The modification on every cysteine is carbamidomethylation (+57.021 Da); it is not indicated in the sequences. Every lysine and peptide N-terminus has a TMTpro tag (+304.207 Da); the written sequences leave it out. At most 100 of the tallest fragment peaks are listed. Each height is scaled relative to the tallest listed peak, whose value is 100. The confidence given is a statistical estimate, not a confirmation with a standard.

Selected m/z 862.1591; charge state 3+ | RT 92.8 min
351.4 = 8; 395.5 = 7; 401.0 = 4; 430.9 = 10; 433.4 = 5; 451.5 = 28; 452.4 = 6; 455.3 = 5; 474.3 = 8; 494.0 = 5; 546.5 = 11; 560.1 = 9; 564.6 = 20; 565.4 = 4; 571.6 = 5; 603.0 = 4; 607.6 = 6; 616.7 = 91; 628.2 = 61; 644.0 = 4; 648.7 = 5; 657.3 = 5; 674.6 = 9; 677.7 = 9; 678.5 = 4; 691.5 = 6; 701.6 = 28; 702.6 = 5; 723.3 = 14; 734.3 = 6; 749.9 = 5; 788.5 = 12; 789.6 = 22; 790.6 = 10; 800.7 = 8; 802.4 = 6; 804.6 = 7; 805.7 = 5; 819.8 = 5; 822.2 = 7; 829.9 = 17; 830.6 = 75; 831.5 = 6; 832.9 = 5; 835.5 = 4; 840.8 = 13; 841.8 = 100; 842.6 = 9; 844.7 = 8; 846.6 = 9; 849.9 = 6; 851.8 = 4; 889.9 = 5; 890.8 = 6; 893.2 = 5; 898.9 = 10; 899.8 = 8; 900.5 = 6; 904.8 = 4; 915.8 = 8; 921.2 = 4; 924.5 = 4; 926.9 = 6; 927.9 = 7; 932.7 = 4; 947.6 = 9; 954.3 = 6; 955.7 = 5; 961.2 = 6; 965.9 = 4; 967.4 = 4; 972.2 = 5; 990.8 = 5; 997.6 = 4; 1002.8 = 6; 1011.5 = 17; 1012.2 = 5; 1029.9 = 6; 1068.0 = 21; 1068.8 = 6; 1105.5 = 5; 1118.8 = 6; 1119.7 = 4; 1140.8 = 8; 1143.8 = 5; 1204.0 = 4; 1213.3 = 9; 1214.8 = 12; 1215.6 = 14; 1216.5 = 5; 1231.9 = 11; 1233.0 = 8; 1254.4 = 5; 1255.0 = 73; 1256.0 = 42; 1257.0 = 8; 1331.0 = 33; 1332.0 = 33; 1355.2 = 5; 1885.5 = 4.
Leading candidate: AGLQDASGNLVPLEDVHIK
Probability correct: 99%
Mods: only the fixed ones
Formula: C102[13C]14H192N26[15N]4O35
Backbone bonds with an ion: 14 of 18
Protein match: Protein mono-ADP-ribosyltransferase PARP4 (PARP4, Q9UKK3)
Species: Homo sapiens
Precursor neutral mass: 2583.455 Da
Order taken from the database: G2-L3, G8-N9, P12-E14
Labelled peaks: 351.4 [y3²⁺], 401.0 [y4²⁺], 430.9 [b6²⁺], 451.5 [y1], 452.4 [y1+i], 546.5 [b3], 560.1 [b9²⁺], 564.6 [y2], 565.4 [y2+i], 616.7 [b10²⁺], 628.2 [y8²⁺], 674.6 [b4], 677.7 [y9²⁺], 701.6 [y3], 702.6 [y3+i], 734.3 [y10²⁺], 789.6 [b5], 790.6 [b5+i], 800.7 [y4], 819.8 [y12²⁺], 893.2 [b15²⁺], 898.9 [y14²⁺], 915.8 [y5], 947.6 [b7], 1011.5 [b17²⁺ or y16-H2O²⁺], 1068.0 [b18²⁺ or y17-H2O²⁺], 1105.5 [y18²⁺], 1118.8 [b9], 1119.7 [b9+i], 1140.8 [y7-NH3], 1214.8 [b10-NH3], 1231.9 [b10], 1233.0 [b10+i], 1255.0 [y8], 1256.0 [y8+i], 1331.0 [b11], 1332.0 [b11+i]

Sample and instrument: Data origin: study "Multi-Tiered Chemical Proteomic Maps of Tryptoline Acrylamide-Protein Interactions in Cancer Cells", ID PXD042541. Sample: Homo sapiens. Conditions of this sample: strain: Ramos; material: cells. The protease here was trypsin. Peptide fragmentation: CID. Expect fragment mass errors of up to 0.5 m/z.